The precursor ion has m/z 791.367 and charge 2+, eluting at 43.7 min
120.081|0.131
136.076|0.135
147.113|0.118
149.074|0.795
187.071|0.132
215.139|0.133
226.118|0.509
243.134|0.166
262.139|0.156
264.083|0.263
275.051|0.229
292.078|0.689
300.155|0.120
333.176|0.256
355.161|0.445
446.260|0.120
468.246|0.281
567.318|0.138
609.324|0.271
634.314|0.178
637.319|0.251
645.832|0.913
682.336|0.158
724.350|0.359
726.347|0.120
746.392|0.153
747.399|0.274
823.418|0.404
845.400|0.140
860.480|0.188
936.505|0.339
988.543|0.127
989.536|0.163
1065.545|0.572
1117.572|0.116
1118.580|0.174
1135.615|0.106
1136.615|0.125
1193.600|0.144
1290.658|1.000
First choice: MC(cam)PQEIVDYIADK
Confidence: very high, 99%
Modifications: carbamidomethylation on C2 | Explained intensity: 72% | Backbone bonds with an ion: 11 of 12 | Order taken from the database: M1-C2
Peaks accounted for:
147.113 → y1+
262.139 → y2+
333.176 → y3+
446.260 → y4+
609.324 → y5+
724.350 → y6+
823.418 → y7+
936.505 → y8+
1065.545 → y9+
1193.600 → y10+
1290.658 → y11+
645.832 → y11++
292.078 → b2+
637.319 → y11-NH3++
264.083 → a2+
187.071 → int. AD
215.139 → int. EI-CO
226.118 → int. PQ
243.134 → int. EI
300.155 → int. IAD
355.161 → int. PQE
468.246 → int. PQEI
682.336 → int. PQEIVD
136.076 → Y immonium

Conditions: Sample from Homo sapiens. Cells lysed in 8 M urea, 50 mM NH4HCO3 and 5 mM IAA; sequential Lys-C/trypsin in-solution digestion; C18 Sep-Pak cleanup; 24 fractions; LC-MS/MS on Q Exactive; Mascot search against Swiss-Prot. Experimental condition: run type: fraction series; strain: Hep3B; material: cells; health: hepatocellular carcinoma; method: Q Exactive, data-dependent LC-MS/MS; fraction: fraction 6. Fragmentation was done with HCD.